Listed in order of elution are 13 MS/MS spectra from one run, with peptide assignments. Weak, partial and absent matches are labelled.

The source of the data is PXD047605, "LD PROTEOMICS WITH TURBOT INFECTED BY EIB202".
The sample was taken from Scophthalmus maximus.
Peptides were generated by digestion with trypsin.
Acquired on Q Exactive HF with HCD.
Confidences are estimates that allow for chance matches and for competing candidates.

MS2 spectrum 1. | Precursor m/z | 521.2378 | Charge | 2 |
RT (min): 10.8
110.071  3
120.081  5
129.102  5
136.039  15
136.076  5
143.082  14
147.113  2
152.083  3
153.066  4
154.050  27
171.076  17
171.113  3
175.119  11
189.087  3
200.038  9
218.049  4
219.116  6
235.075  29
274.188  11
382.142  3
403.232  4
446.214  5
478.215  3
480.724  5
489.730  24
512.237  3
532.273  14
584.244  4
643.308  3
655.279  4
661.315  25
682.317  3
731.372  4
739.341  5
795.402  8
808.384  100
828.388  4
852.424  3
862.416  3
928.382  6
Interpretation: LGSEADMYR
Reliability: probable
Fragment matches:
immonium Y: 136.08
b2: 171.11
y1: 175.12
prec-18(2+): 512.24
y4: 584.24
y5: 655.28
y8: 928.38

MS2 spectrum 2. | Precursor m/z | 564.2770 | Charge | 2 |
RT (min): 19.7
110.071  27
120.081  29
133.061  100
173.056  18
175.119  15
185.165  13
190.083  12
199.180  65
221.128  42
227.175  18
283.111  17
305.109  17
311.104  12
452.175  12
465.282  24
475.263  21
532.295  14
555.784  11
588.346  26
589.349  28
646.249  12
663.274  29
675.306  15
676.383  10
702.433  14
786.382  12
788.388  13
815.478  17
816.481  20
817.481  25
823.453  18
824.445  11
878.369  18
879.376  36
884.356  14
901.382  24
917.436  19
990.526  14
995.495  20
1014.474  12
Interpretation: AAAQEAFYTR
Reliability: possible
Fragment matches:
immonium F: 120.08
y1: 175.12
y6: 786.38

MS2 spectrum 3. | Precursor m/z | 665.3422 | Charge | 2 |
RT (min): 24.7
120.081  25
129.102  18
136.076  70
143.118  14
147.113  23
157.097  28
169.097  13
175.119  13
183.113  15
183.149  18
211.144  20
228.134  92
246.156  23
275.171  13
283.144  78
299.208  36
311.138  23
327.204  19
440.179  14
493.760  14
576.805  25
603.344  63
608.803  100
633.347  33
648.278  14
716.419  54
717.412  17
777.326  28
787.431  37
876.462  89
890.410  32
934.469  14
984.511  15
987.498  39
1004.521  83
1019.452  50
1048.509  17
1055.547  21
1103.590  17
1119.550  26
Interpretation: LPANM[Oxidation]ALEVEAR
Reliability: confident
Fragment matches:
y1: 175.12
a2: 183.15
b2: 211.14
y2: 246.16
y11-64(2+): 576.81
y11(2+): 608.80
prec-64(2+): 633.35
y7: 787.43
y8: 934.47
y9-64: 984.51
y9: 1048.51
y10-64: 1055.55
y10: 1119.55
Looks chimeric with: YFEIEEEDGAK/2 at m/z 665.30, with y1 147.11, y3 275.17, b2 311.14, b3 440.18, y7 777.33, y8 890.41, y9 1019.45

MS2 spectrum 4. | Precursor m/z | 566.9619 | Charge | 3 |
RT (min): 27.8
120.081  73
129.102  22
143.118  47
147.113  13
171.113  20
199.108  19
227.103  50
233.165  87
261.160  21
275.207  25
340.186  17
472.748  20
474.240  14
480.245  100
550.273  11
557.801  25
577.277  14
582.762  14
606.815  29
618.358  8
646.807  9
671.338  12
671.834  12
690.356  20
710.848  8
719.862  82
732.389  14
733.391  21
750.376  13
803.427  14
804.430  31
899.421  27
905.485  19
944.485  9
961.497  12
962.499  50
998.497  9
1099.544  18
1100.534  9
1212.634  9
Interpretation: FLPEITVGAHEDDKK
Reliability: confident
Fragment matches:
immonium F: 120.08
y1-18: 129.10
y1: 147.11
internal PE-28: 199.11
internal PE: 227.10
a2: 233.17
b2: 261.16
y2: 275.21
internal LPE: 340.19
y13(3+): 480.25
y10(2+): 550.27
y11(2+): 606.82
y12(2+): 671.34
y12(2+) isotope: 671.83
y13(2+): 719.86
y8: 899.42
y9: 998.50
y10: 1099.54

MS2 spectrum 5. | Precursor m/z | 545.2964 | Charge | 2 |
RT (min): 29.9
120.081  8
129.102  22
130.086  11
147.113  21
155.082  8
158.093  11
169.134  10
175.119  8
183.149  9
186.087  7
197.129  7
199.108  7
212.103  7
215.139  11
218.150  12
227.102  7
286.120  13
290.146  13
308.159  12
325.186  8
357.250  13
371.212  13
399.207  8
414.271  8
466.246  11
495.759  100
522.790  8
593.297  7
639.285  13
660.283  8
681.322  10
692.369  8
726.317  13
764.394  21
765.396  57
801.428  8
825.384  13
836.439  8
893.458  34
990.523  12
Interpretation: VPGC[Carbamidomethyl]TMLLAK
Reliability: confident
Fragment matches:
y1-18: 129.10
y1-17: 130.09
y1: 147.11
a2: 169.13
b2: 197.13
y2: 218.15
y9(2+): 495.76
internal PGC[Carbamidomethyl]TML: 660.28
y7: 836.44
y8: 893.46

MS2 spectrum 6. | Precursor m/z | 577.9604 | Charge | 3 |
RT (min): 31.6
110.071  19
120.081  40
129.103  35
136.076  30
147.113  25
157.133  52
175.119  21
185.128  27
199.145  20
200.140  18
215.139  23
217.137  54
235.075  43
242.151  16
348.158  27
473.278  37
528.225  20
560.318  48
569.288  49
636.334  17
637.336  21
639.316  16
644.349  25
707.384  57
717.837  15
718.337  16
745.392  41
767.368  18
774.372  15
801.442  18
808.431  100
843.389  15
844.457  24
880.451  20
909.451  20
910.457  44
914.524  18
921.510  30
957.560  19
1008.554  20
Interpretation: ALLNNSYLYHMAHGK
Reliability: probable
Fragment matches:
immonium H: 110.07
y1-18: 129.10
immonium Y: 136.08
y1: 147.11
a2: 157.13
b2: 185.13
y12(2+): 717.84
y12(2+) isotope: 718.34
y13(2+): 774.37
y7: 843.39
Looks chimeric with: M[Oxidation]SLTFSAINR/2 at m/z 578.30, with y1 175.12, b2 235.08, b3 348.16, y5 560.32, y6 707.38, y7 808.43, y8 921.51

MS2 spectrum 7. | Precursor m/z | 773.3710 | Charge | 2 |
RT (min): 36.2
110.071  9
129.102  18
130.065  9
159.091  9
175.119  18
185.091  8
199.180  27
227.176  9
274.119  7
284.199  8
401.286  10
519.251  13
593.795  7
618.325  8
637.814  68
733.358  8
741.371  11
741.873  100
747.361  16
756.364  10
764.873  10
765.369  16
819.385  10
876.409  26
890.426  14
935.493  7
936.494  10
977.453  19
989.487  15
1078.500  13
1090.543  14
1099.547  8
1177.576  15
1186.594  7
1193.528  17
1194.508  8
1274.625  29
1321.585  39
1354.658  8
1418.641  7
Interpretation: KGDM[Oxidation]YFNTGDLLR
Reliability: probable
Fragment matches:
y1: 175.12
y3: 401.29
prec-64(2+): 741.37
prec-17(2+): 764.87
prec-17(2+) isotope: 765.37
y8: 935.49

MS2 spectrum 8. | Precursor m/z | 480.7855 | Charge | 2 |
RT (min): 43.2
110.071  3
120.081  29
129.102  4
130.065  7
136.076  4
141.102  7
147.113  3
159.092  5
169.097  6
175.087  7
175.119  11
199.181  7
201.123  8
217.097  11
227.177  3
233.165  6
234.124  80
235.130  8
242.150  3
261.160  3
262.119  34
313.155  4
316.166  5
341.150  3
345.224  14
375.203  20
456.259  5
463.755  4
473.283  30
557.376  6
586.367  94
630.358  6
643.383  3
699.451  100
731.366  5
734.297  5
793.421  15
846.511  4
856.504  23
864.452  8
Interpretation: NFIIQGLR
Reliability: confident
Fragment matches:
immonium F: 120.08
y1: 175.12
internal II-28: 199.18
internal II: 227.18
internal FI-28: 233.17
a2: 234.12
internal IQ: 242.15
internal FI: 261.16
b2: 262.12
y3: 345.22
b3: 375.20
y4-17: 456.26
y4: 473.28
y5: 586.37
y6: 699.45

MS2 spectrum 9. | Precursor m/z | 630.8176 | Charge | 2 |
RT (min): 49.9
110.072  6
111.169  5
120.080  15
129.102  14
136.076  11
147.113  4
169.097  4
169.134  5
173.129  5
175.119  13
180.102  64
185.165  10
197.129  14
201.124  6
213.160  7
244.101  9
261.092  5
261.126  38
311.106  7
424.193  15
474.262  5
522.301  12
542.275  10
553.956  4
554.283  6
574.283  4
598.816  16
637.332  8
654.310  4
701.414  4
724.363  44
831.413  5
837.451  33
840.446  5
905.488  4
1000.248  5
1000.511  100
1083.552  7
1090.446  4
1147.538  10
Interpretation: IM[Oxidation]YLSDSFLR
Reliability: confident
Fragment matches:
immonium F: 120.08
immonium Y: 136.08
internal LS-28: 173.13
y1: 175.12
b2-64: 197.13
internal LS: 201.12
b2: 261.13
internal M[Oxidation]Y: 311.11
b3: 424.19
y4: 522.30
y9-64(2+): 542.28
y9(2+): 574.28
prec-64(2+): 598.82
y5: 637.33
y6: 724.36
y7: 837.45
y8: 1000.51
y9-64: 1083.55
y9: 1147.54

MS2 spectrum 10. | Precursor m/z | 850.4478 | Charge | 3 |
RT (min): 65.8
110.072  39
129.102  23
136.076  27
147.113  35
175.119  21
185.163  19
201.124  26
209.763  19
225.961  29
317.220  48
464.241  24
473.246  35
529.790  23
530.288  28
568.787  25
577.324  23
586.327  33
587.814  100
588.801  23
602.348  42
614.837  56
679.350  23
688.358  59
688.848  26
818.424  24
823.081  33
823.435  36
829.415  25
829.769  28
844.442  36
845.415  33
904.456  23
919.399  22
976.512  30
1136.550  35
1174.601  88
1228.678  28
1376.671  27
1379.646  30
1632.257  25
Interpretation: EVHDLLHTLLGM[Oxidation]PTNM[Oxidation]LGEVAVK
Reliability: probable
Fragment matches:
immonium H: 110.07
y1-18: 129.10
y1: 147.11
a2: 201.12
y3: 317.22
b8-18(2+): 464.24
b8(2+): 473.25
b9(2+): 529.79
y10-18(2+): 530.29
b10-18(2+): 577.32
b10(2+): 586.33
y11(2+): 587.81
y6: 602.35
b11(2+): 614.84
b12-18(2+): 679.35
b12(2+): 688.36
b7: 844.44
y9: 976.51
y11: 1174.60
b11: 1228.68

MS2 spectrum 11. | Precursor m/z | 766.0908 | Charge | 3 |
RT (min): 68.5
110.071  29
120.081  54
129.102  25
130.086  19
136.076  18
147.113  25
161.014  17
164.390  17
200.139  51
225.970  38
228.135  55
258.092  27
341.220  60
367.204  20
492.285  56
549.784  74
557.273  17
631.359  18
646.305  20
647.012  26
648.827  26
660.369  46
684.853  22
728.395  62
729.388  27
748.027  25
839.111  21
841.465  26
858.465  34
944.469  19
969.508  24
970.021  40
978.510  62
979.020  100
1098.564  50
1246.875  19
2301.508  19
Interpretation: NLLPPSPIPAPTPC[Carbamidomethyl]LPQDLQK
Reliability: probable
Fragment matches:
y1-18: 129.10
y1-17: 130.09
y1: 147.11
a2: 200.14
b2: 228.14
internal PC[Carbamidomethyl]: 258.09
b3: 341.22
internal PPSPI: 492.29
y9(2+): 549.78
y11(2+): 648.83
y6: 728.40
y18-18(2+): 969.51
y18(2+): 978.51
y18(2+) isotope: 979.02
y9: 1098.56

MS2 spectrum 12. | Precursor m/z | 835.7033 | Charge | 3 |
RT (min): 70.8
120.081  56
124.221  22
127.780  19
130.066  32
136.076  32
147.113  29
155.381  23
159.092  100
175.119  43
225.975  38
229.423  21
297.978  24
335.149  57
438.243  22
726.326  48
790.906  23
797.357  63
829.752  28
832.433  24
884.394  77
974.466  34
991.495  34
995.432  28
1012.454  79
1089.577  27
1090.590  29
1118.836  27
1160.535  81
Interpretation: KTDNWLSEWWM[Oxidation]QSAYLDC[Carbamidomethyl]R
Reliability: probable
Fragment matches:
immonium Y: 136.08
immonium W: 159.09
y1: 175.12
y2: 335.15
y5: 726.33
y6: 797.36
y7: 884.39
b8: 974.47
y8-17: 995.43
y8: 1012.45
b9: 1160.54

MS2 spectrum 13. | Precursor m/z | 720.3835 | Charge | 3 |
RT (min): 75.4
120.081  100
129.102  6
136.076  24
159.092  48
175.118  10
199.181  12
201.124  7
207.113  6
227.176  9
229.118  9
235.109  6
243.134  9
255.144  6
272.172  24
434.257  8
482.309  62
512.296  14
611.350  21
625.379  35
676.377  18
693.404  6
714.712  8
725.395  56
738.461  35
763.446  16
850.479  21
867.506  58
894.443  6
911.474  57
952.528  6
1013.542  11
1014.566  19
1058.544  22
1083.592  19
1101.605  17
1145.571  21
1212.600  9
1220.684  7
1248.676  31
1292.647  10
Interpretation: RNQLLLEFSFWNEPLPR
Reliability: confident
Fragment matches:
immonium F: 120.08
immonium W: 159.09
y1: 175.12
internal LL-28: 199.18
internal FS-28: 207.11
internal LL: 227.18
internal FS: 235.11
internal LE: 243.13
y2-17: 255.14
y2: 272.17
b7(2+): 434.26
y4: 482.31
b4: 512.30
y5: 611.35
b5: 625.38
prec-17(3+): 714.71
y6: 725.40
b6: 738.46
b7-17: 850.48
b7: 867.51
y7-17: 894.44
y7: 911.47
b8: 1014.57
y8: 1058.54
b9-18: 1083.59
b9: 1101.61
y9: 1145.57
a10: 1220.68
b10: 1248.68
y10: 1292.65